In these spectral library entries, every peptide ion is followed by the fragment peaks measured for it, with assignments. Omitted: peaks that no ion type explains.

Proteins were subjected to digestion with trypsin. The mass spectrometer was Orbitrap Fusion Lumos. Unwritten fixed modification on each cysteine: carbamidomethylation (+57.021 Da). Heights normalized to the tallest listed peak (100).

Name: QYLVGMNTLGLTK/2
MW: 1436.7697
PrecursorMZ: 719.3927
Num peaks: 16
129.1022 19 y1-H2O+
136.0757 27 Imm-Y
147.1129 18 y1+
248.1608 20 y2+
264.1343 72 a2+
274.1189 23 b2-H2O+
292.1296 45 b2+
387.2029 19 b3-H2O+
388.1877 17 b3-NH3+
405.2140 29 b3+
418.2665 44 y4+
632.3977 12 y6+
746.4419 15 y7+
934.4996 100 y9+
1033.5681 43 y10+
1059.5339 11 b10-H2O+
Certainty: 99%

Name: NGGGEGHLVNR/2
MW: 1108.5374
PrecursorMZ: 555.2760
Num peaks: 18
110.0709 5 Imm-H
172.0715 6 b2+
175.1186 9 y1+
289.1616 5 y2+
319.6898 5 y5++
388.2294 9 y3+
403.7152 5 y7-H2O++
441.2337 5 y8++
469.7414 7 y9++
501.3123 18 y4+
546.7610 12 parent-NH3++
638.3724 7 y5+
695.3953 24 y6+
824.4259 7 y7+
881.4471 7 y8+
938.4823 7 y9+
995.4987 24 y10+
1109.5393 100 parent+
Certainty: 99%

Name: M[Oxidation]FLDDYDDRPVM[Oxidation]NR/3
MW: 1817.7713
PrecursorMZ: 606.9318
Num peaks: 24
175.1188 12 y1+
267.1158 43 a2+
295.1098 10 b2+
344.1979 6 b3-CH4SO+
408.1948 7 b3+
568.3187 13 y5-CH4SO+
632.3165 13 y5+
724.4194 31 y6-CH4SO+
754.3290 6 y12-NH3++
788.4174 26 y6+
836.3757 10 y13++
839.4471 56 y7-CH4SO+
903.4438 62 y7+
1000.4639 8 y8-H2O+
1001.4520 8 y8-NH3+
1117.5386 29 y9-CH4SO+
1181.5347 39 y9+
1232.5596 41 y10-CH4SO+
1296.5566 29 y10+
1347.5880 79 y11-CH4SO+
1411.5879 72 y11+
1460.6735 100 y12-CH4SO+
1524.6648 67 y12+
1607.7363 37 y13-CH4SO+
Certainty: 99%